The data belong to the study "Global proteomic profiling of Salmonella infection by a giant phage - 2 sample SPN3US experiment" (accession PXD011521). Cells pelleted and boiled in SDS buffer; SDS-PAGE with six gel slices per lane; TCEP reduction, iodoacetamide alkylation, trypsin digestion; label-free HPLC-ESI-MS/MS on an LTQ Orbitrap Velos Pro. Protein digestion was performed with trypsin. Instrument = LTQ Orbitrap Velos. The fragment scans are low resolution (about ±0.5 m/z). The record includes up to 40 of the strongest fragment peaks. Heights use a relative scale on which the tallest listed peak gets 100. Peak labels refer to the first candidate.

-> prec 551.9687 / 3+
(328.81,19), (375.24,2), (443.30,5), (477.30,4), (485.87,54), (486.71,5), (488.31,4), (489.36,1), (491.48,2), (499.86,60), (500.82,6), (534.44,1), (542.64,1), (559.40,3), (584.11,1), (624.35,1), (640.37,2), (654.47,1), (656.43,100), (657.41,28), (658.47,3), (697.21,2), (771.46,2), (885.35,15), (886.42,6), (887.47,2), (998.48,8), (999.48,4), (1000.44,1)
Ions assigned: 328.81: y6 2+, 375.24: y3, 443.30: b8 2+, 488.31: y4, 489.36: y4 isotope, 499.86: b9 2+, 559.40: y5, 624.35: b6, 656.43: y6, 657.41: y6 isotope, 771.46: b7, 885.35: b8, 886.42: b8 isotope, 998.48: b9, 999.48: b9 isotope
Candidate peptides:
1. DPLNALM[Oxidation]NIPAILSR, 99%
Mods: oxidation on M7
Molecular formula: C72H124N20O22S
Intensity explained: 75%
Bond coverage: 7 of 14
Residues whose order the peaks leave open: D1-L6, L13-R15